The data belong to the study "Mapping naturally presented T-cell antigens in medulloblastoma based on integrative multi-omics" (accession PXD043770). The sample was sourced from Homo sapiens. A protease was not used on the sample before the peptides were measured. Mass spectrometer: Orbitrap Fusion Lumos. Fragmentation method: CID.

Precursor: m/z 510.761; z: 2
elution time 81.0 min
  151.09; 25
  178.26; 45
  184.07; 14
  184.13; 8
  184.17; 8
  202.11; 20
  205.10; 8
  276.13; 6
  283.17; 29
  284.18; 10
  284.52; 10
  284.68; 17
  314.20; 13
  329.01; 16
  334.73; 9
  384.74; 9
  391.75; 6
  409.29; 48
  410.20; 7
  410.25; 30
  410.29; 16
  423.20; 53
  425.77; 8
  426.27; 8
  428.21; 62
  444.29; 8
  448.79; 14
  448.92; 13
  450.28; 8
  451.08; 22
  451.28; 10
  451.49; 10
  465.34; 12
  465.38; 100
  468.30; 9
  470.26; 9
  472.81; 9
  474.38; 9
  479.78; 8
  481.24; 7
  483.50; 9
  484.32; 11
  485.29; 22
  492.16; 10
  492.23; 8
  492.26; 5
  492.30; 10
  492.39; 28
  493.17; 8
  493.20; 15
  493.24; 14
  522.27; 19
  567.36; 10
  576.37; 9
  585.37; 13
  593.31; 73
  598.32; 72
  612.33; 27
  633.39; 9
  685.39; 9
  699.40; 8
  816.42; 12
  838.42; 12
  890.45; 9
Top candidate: AEAGVAVFAW [99%]
Mods: none | Backbone bonds with an ion: 5 of 9 | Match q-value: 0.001 | Protein match: S-adenosylhomocysteine hydrolase-like protein 1 (AHCYL1, O43865) | Protein positions: 191-200 | Species: Homo sapiens | Measured neutral mass: 1019.507 Da | Residues the ladder does not order: A1-V5
Peak labels: y5 593.31 | b7 598.32 | b5 428.21 | y3 423.20 | y4 522.27 | b9 816.42 | y1 205.10 | b6-H2O 481.24 | b5-H2O 410.20 | y2 276.13